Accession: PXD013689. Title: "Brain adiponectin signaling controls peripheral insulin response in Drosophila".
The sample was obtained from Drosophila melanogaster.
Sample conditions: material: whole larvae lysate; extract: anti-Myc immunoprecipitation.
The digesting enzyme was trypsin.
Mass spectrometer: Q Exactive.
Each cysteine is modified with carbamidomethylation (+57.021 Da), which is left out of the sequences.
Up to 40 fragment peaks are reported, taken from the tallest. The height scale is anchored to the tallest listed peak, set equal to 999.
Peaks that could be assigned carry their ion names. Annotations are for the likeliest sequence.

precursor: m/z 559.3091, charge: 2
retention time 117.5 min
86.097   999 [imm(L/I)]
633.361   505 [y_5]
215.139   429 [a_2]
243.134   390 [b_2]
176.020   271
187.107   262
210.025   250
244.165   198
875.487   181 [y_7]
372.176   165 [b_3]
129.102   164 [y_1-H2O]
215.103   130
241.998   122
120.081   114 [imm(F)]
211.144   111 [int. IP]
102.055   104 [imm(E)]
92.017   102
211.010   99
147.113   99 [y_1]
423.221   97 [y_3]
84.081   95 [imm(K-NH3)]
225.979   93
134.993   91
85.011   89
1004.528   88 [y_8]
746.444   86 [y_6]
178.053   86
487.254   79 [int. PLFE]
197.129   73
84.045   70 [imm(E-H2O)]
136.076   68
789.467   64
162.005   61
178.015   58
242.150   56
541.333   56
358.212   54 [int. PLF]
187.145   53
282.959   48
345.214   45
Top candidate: LEEIPLFEK (0.99)
Modified residues: none | Molecular formula: C53H84N10O16 | Cleavages seen: 6 of 8 | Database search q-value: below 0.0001 | From protein: Eukaryotic translation initiation factor 3 subunit A (eIF3a, Q9VN25) | Taxon: Drosophila melanogaster | Measured neutral mass: 1116.604 Da